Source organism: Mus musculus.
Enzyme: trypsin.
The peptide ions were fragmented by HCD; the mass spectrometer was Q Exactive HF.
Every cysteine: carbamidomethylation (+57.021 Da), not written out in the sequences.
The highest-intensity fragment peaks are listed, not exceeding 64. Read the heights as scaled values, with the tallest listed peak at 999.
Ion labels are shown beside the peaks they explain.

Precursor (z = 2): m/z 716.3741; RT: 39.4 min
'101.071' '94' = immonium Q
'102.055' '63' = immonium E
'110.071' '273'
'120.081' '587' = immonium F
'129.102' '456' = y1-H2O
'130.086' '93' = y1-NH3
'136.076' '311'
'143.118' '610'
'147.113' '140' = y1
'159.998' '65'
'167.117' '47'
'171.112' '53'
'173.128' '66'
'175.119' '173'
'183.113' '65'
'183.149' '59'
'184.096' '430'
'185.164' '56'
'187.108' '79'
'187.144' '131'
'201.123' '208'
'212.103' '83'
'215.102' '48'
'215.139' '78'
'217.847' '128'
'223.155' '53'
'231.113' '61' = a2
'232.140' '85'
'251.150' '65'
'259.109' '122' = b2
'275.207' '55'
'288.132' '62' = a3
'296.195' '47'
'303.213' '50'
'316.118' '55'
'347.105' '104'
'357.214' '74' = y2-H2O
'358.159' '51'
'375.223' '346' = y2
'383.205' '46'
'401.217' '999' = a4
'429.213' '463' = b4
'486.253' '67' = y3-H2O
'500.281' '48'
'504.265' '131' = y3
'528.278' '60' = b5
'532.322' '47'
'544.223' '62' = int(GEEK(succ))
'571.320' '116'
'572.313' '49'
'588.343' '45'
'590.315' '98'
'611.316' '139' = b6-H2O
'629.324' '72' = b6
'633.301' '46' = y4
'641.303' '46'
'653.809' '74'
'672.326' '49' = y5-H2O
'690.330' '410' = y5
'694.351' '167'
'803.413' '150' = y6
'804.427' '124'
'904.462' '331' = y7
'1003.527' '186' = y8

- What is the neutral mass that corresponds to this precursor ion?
  First m/z − 1.00728, then × 2: 1430.734 Da.

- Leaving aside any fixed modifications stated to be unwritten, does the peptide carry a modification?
  Yes, it has cyclisation to pyroglutamate on the N-terminus and succinylation on K11.

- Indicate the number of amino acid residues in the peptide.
  A total of 12 residues.

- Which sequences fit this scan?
  1) (pyro)-QFGIVTIGEEK(succ)K, very high, 99%

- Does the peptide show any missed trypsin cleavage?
  No site was missed.

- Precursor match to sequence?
  Theoretical m/z = 716.3719, thus error = +3.0 ppm.

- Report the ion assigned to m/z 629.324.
  You are looking at b6 at m/z 629.324, which corresponds to the first 6 residues (QFGIVT), charge 1+.